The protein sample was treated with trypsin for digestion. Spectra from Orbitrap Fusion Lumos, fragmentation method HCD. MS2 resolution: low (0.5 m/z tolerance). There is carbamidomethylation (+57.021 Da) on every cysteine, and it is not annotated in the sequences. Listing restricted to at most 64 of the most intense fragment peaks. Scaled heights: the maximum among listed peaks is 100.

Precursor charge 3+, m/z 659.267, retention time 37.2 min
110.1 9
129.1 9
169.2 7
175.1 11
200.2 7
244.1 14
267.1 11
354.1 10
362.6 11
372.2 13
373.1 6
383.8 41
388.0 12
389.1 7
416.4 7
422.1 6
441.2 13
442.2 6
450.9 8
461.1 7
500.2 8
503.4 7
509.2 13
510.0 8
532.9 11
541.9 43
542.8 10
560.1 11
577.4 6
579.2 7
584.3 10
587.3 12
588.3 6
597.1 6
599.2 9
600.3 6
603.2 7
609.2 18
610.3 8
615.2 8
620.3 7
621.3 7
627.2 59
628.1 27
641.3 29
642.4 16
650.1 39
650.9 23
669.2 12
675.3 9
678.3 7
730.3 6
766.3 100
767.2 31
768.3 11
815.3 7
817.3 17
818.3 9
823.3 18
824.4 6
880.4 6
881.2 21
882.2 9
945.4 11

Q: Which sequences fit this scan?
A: EHSSGEPVGSQDPCSSCR - 0.99

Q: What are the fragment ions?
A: 110.1: imm H; 175.1: y1; 267.1: b2; 354.1: b3; 362.6: b7^2+; 383.8: y6^2+; 422.1: y3; 441.2: b4; 509.2: y4; 577.4: y10^2+; 599.2: a6; 609.2: b6-H2O; 610.3: b6-H2O iso1; 627.2: b6; 628.1: b6 iso1; 669.2: y5; 675.3: y12^2+; 766.3: y6; 767.2: y6 iso1; 823.3: b8; 824.4: b8 iso1; 880.4: b9; 881.2: y7; 882.2: y7 iso1

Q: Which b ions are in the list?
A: b2, b3, b4, b6, b7, b8 and b9.

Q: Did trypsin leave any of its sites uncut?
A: None.

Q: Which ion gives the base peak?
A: Ion: y6. m/z: 766.3. Corresponds to the last 6 residues (PCSSCR), charge 1+.